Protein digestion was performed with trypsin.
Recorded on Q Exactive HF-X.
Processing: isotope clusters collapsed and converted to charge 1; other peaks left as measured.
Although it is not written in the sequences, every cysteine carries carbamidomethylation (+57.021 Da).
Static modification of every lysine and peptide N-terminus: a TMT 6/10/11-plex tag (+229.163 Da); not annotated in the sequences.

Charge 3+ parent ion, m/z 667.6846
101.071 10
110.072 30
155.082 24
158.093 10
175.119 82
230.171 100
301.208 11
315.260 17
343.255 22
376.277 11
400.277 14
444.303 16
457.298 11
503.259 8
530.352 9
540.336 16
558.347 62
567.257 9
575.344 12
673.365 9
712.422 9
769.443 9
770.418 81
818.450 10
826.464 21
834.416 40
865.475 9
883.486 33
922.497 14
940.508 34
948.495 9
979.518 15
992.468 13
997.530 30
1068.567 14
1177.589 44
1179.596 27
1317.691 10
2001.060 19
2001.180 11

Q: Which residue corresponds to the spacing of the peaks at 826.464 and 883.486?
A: It works out to 57.022, which fits glycine (G) (residue mass 57.021).

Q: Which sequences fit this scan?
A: AVGTPGGGGGGAVPGISAM[Oxidation]SR
Posterior probability: 0.99

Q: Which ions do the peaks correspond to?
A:
175.119: y1
567.257: y5
834.416: y8
301.208: b1
400.277: b2
457.298: b3
558.347: b4
712.422: b6
769.443: b7
826.464: b8
883.486: b9
940.508: b10
997.530: b11
1068.567: b12
158.093: y1-NH3
503.259: y5-CH4SO
673.365: y7-CH4SO
770.418: y8-CH4SO
540.336: b4-H2O
865.475: b9-H2O
922.497: b10-H2O
979.518: b11-H2O
530.352: a4
155.082: internal PG
230.171: tag ion